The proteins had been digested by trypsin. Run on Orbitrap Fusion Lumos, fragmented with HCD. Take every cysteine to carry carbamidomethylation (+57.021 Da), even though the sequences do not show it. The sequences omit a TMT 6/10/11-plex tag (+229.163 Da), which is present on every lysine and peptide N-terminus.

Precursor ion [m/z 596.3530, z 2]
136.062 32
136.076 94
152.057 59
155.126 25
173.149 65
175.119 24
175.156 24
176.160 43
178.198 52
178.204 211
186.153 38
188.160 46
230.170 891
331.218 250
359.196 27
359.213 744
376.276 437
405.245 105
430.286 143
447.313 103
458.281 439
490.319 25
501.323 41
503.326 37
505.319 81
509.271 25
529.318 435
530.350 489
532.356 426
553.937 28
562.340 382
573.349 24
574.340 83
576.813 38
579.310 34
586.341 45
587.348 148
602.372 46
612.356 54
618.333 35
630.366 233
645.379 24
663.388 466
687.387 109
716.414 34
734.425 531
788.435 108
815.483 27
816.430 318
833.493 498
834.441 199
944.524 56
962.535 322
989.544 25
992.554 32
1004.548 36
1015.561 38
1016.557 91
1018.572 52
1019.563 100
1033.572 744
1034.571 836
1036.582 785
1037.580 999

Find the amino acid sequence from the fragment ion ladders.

A precursor at m/z 596.3530 with charge 2+ means a neutral mass of 1190.691 Da.

Take water plus a proton (19.018) as the start and read the y series from the C-terminus:
y1 376.276: +357.258 = K(+229.16)
y2 505.319: +129.043 = E
y3 562.340: +57.021 = G
y4 663.388: +101.048 = T
y5 734.425: +71.037 = A
y6 833.493: +99.068 = V
Mass difference, last y ion to MH+: 358.21 = E with the terminal +229.16

Start at 1.007 (a proton) and follow the b series from the N-terminus:
b1 359.213: +358.206 = E with the terminal +229.16
b2 458.281: +99.068 = V
b3 529.318: +71.037 = A
b4 630.366: +101.048 = T
b5 687.387: +57.021 = G
b6 816.430: +129.043 = E
From the end of the b ladder to the whole peptide (MH+, less water): 357.26 = K(+229.16)

The peptide that matches is EVATGEK, with a calculated mass of 1190.691 Da.

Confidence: 99%
Explained peaks:
intact tag 230.170
b1 359.213
y5 734.425
y6 833.493
y4 663.388
b2 458.281
y1 376.276
b3 529.318
y3 562.340
b6 816.430
a1 331.218
b4 630.366
p-H2O²⁺ 587.348
a2 430.286
b5 687.387
a6 788.435
y2 505.319
b4-H2O 612.356
a4 602.372
a3 501.323
y5-H2O 716.414
y6-H2O 815.483
y4-H2O 645.379